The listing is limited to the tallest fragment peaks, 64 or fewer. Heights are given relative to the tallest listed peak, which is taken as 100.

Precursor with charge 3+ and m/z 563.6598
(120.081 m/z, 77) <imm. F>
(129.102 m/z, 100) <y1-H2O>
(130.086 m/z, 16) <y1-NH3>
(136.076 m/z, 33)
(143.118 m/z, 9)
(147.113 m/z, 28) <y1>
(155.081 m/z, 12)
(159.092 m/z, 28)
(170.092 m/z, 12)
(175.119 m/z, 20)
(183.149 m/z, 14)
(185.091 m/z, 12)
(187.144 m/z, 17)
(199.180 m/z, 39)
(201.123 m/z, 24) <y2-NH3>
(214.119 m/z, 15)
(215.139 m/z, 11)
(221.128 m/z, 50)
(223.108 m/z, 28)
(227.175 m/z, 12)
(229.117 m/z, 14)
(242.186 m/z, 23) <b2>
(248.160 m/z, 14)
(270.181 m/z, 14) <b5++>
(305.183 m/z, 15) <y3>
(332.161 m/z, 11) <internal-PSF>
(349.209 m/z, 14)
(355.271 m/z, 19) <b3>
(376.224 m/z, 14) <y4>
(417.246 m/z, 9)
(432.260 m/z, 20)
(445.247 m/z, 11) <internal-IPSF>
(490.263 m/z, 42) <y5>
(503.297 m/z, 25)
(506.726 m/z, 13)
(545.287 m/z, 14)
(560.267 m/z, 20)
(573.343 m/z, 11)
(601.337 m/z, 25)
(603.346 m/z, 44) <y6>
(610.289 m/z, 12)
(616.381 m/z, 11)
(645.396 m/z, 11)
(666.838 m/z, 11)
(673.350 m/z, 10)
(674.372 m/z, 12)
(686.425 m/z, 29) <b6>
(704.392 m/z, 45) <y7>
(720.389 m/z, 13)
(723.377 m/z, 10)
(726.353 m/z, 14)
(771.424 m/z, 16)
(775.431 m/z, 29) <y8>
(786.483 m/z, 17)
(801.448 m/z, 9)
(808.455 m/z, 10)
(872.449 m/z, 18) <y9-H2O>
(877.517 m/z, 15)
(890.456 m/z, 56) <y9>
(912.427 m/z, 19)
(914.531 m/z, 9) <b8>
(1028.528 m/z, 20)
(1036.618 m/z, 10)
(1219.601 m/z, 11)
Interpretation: IKIPSFLDATINASAK [99%]
PTMs: none; Calculated mass: 1687.9509 Da

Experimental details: Biological source: Maribacter sp. MAR_2009_72. The proteins were cleaved with trypsin. The instrument was Q Exactive HF, and the fragmentation method was HCD.